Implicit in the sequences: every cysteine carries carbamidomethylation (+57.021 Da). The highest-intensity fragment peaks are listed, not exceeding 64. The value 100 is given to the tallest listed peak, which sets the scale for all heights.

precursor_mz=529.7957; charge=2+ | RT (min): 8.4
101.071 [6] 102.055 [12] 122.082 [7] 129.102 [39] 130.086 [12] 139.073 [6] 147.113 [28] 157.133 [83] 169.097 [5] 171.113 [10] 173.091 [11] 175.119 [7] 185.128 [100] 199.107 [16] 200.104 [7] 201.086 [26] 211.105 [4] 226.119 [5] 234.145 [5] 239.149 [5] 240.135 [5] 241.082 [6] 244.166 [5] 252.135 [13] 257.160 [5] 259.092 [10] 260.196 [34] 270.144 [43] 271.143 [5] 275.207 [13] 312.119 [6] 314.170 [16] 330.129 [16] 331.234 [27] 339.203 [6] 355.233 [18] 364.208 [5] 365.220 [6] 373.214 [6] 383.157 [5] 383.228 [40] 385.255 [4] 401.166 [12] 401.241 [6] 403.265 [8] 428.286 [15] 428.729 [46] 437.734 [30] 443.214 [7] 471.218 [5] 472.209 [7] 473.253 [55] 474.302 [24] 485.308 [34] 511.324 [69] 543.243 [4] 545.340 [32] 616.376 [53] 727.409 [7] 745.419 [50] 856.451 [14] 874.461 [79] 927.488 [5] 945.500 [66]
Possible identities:
1. IAEEAAAQKK 99%
Elemental formula: C45H79N13O16
Calculated mass: 1057.5768 Da
Mass error: +0.1 ppm
Explained intensity: 68%
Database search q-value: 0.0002
Stretches of unproven order: none
Assigned peaks:
101.071: imm. Q
102.055: imm. E
129.102: y1-H2O
130.086: y1-NH3
147.113: y1
157.133: a2
173.091: internal AE-CO
185.128: b2
200.104: internal AQ
201.086: internal AE
241.082: internal EE-H2O
257.160: internal QK
259.092: internal EE
275.207: y2
312.119: internal AEE-H2O
314.170: b3
330.129: internal AEE
364.208: y7-H2O++
373.214: y7++
385.255: y3-H2O
401.166: internal AEEA
403.265: y3
428.729: y8-H2O++
437.734: y8++
443.214: b4
473.253: y9++
474.302: y4
545.340: y5
616.376: y6
727.409: y7-H2O
745.419: y7
856.451: y8-H2O
874.461: y8
927.488: y9-H2O
945.500: y9

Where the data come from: The sample under study is from Marchantia polymorpha. Sample conditions: run type: fraction series; material: thallus with rhizoids; pooled conditions: Tak-1, Tak-2, Mpfer-1, Mpmri-1; extract: strong cation exchange fractionation; fraction: SCX fraction 6. Enzyme used for proteolysis: trypsin. Data were collected with HCD fragmentation on Q Exactive Plus.